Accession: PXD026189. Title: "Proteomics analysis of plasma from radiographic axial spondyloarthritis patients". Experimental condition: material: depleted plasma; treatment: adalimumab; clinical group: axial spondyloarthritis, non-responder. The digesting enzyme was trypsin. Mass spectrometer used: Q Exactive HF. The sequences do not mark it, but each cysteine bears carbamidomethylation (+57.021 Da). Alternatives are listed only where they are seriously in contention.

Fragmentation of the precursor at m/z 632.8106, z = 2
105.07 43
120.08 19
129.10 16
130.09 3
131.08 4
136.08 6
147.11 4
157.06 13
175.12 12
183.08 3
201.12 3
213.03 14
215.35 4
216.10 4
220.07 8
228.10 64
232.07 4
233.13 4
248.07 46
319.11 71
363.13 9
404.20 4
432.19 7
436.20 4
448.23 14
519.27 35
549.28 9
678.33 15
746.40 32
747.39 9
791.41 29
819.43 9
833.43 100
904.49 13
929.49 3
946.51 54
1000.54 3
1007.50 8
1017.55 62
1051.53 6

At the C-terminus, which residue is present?
Arginine (R)

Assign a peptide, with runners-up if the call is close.
SCALSNLACIR
Match confidence: 99%

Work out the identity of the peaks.
175.12 (y(1)); 201.12 (internal LS); 220.07 (a(2)); 232.07 (internal CA); 248.07 (b(2)); 319.11 (b(3)); 404.20 (a(4)); 432.19 (b(4)); 448.23 (y(3)); 519.27 (y(4)); 746.40 (y(6)); 833.43 (y(7)); 929.49 (y(8)-NH3); 946.51 (y(8)); 1017.55 (y(9))